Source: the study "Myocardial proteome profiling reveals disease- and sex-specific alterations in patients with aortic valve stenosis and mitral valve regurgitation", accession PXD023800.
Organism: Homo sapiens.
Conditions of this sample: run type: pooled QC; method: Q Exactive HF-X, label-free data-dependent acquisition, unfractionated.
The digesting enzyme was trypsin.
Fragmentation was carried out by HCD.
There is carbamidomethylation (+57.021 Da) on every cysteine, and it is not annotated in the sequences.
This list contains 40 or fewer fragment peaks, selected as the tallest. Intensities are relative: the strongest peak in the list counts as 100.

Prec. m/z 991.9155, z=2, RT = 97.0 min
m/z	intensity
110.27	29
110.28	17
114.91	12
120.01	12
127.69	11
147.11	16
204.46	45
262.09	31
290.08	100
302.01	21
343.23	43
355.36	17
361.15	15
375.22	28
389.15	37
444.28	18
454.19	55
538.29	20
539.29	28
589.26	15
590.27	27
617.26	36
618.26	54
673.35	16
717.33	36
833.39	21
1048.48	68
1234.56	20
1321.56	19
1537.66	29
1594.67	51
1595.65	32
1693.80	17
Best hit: CEVGTDSWSQCNDTPVK 99%
Error: +0.9 ppm
Explained peaks:
110.27	29	?
110.28	17	?
114.91	12	?
120.01	12	?
127.69	11	?
147.11	16	y1
204.46	45	?
262.09	31	a2
290.08	100	b2
302.01	21	?
343.23	43	y3
355.36	17	?
361.15	15	a3
375.22	28	?
389.15	37	b3
444.28	18	y4
454.19	55	?
538.29	20	?
539.29	28	?
589.26	15	?
590.27	27	?
617.26	36	?
618.26	54	?
673.35	16	y6
717.33	36	?
833.39	21	y7
1048.48	68	y9
1234.56	20	y10
1321.56	19	y11
1537.66	29	y13
1594.67	51	y14
1595.65	32	?
1693.80	17	?